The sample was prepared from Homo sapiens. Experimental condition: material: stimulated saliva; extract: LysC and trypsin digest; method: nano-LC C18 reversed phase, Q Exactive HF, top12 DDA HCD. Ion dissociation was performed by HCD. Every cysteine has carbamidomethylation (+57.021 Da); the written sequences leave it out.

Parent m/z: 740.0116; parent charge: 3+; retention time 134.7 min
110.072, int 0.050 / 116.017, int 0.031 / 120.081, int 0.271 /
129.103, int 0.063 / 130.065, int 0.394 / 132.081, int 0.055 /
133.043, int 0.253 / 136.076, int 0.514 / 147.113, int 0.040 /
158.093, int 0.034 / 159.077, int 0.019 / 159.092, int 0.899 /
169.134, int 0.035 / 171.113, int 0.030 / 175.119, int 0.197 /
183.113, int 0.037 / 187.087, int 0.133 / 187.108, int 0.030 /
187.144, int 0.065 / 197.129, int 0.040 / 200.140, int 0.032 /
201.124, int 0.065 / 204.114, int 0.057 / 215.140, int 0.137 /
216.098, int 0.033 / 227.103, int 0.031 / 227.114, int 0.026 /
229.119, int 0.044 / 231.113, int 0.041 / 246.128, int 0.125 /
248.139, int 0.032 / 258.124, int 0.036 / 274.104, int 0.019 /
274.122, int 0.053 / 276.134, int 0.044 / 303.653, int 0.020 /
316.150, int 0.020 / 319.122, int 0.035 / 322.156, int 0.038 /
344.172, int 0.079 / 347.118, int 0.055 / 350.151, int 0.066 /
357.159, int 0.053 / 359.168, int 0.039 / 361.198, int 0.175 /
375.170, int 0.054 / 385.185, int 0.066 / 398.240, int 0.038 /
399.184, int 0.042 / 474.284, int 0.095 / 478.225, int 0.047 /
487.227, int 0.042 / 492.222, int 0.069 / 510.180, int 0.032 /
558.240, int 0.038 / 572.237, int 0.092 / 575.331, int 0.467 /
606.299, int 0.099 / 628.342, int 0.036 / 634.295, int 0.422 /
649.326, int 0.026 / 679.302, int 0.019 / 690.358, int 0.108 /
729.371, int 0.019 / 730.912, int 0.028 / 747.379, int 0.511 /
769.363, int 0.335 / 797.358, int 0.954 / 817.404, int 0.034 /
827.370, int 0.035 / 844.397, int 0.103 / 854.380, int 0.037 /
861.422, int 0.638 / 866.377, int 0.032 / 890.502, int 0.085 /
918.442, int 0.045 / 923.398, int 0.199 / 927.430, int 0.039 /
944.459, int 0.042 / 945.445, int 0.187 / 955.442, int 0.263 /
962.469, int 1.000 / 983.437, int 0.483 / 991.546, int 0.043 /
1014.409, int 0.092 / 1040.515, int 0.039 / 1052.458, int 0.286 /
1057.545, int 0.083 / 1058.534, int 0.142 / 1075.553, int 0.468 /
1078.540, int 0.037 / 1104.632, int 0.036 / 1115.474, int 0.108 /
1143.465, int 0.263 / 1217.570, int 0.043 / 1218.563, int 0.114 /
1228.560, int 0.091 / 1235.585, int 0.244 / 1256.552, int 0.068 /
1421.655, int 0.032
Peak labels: 175.12 -> y1+ +R; 361.20 -> y2+ +W; 474.28 -> y3+ +L; 575.33 -> y4+ +T; 690.36 -> y5+ +D; 747.38 -> y6+ +G; 861.42 -> y7+ +N; 962.47 -> y8+ +T; 1075.55 -> y9+ +L; 1235.59 -> y10+ +C; 1421.66 -> y11+ +W; 359.17 -> b3+ +SRD; 487.23 -> b5+ +AG; 634.30 -> b6+ +F; 797.36 -> b7+ +Y; 399.18 -> b7++; 983.44 -> b8+ +W; 492.22 -> b8++; 1143.47 -> b9+ +C; 572.24 -> b9++; 1256.55 -> b10+ +L; 679.30 -> b11++ +T; 158.09 -> y1-NH3+; 344.17 -> y2-NH3+; 729.37 -> y6-H2O+; 844.40 -> y7-NH3+; 944.46 -> y8-H2O+; 945.45 -> y8-NH3+; 1057.55 -> y9-H2O+; 1058.53 -> y9-NH3+; 1217.57 -> y10-H2O+; 1218.56 -> y10-NH3+; 227.11 -> b2-NH3+; 606.30 -> a6+; 769.36 -> a7+; 955.44 -> a8+; 1115.47 -> a9+; 1228.56 -> a10+; 187.14 -> int LT-CO; 197.13 -> int LT-H2O; 215.14 -> int LT; 216.10 -> int TN; 246.13 -> int CL-CO; 274.10 -> int GDT; 274.12 -> int CL; 276.13 -> int AGF; 319.12 -> int WC-CO; 322.16 -> int YW-CO; 347.12 -> int WC; 350.15 -> int YW; 357.16 -> int CLT-H2O; 375.17 -> int CLT; 510.18 -> int YWC; 120.08 -> immonium F; 133.04 -> immonium C(cam); 136.08 -> immonium Y; 159.09 -> immonium W
Best candidate: SRDAGFYWCLTNGDTLWR
Estimated confidence: firm, 99%
Chemical formula: C99H140N28O29S | Precursor mass error: +3.1 ppm | Share of listed intensity explained: 81% | Cleavages seen: 14 of 17 | Protein: Polymeric immunoglobulin receptor (PIGR, P01833) | Location: 433-450 | Organism: Homo sapiens | Measured neutral mass: 2217.013 Da